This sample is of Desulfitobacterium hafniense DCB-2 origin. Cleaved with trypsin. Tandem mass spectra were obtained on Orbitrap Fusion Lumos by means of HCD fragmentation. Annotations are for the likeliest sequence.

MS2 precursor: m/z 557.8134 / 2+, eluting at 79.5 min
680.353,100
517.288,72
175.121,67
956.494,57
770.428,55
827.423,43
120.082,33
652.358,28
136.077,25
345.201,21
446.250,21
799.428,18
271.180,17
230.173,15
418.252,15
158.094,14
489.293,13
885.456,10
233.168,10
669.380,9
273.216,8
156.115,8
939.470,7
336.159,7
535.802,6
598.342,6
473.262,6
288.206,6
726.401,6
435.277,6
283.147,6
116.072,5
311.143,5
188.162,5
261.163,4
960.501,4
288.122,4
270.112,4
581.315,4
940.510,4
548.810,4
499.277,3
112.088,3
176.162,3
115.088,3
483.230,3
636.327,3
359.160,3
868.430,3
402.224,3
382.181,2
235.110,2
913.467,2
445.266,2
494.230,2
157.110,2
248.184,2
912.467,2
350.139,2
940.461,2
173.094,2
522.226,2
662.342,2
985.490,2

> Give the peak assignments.
175.121 y1 +R, 288.206 y2 +L, 435.277 y3 +F, 598.342 y4 +Y, 669.380 y5 +A, 770.428 y6 +T, 345.201 b1 +[TMT6plex]-D, 446.250 b2 +T, 517.288 b3 +A, 680.353 b4 +Y, 827.423 b5 +F, 940.510 b6 +L, 157.110 y1-18, 158.094 y1-17, 271.180 y2-17, 581.315 y4-17, 652.358 y5-17, 499.277 b3-18, 662.342 b4-18, 418.252 a2, 489.293 a3, 799.428 a5, 548.810 parent-18^2+, 173.094 int TA, 233.168 int FL-28, 235.110 int AY, 261.163 int FL, 283.147 int YF-28, 311.143 int YF, 336.159 int TAY, 382.181 int AYF, 483.230 int TAYF, 112.088 immonium R-17, 120.082 immonium F, 136.077 immonium Y, 230.173 cleaved tag

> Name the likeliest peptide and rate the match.
[TMT6plex]-DTAYFLR [near certain, 99%]

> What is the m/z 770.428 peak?
m/z 770.428 = y6; the last 6 residues (TAYFLR), charge 1+.